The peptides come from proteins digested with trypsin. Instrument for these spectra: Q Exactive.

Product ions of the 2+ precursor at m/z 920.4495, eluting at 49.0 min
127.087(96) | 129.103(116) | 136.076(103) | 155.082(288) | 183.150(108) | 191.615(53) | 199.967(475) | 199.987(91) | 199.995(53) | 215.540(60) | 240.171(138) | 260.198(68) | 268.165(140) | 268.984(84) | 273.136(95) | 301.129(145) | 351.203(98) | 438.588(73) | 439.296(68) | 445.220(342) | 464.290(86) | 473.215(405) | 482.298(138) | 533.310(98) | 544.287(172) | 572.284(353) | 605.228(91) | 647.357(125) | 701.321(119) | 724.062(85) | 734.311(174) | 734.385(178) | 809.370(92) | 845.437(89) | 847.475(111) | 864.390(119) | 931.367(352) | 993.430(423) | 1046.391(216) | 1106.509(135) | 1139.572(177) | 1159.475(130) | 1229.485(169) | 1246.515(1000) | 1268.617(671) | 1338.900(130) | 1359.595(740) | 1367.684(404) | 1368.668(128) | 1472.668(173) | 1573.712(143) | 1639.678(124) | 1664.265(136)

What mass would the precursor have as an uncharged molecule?
The value is 1838.884 Da, the product of (m/z − 1.00728) and 2.

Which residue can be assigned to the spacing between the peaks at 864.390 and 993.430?
Difference 129.040, in line with glutamate (E) (residue mass 129.043).

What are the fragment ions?
mz,ion
260.198,y2 +IK
533.310,y4 +C(cam)I
647.357,y5 +N
734.385,y6 +S
847.475,y7 +I
1139.572,y9 +YE
1268.617,y10 +E
1367.684,y11 +V
473.215,b4
572.284,b5 +V
701.321,b6 +E
864.390,b7 +Y
993.430,b8 +E
1106.509,b9 +I
734.311,b12++ +SNC(cam)
129.103,y1-H2O
155.082,b2-H2O
445.220,a4
544.287,a5
136.076,imm. Y

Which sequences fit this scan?
ATYHVEYEISNC(cam)IIK
Reliability: secure

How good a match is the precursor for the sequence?
Using the theoretical m/z of 920.4509, one obtains an error of -1.5 ppm.

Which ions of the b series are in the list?
b4, b5, b6, b7, b8, b9 and b12.

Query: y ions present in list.
y2, y4, y5, y6, y7, y9, y10 and y11.

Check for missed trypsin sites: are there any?
Zero.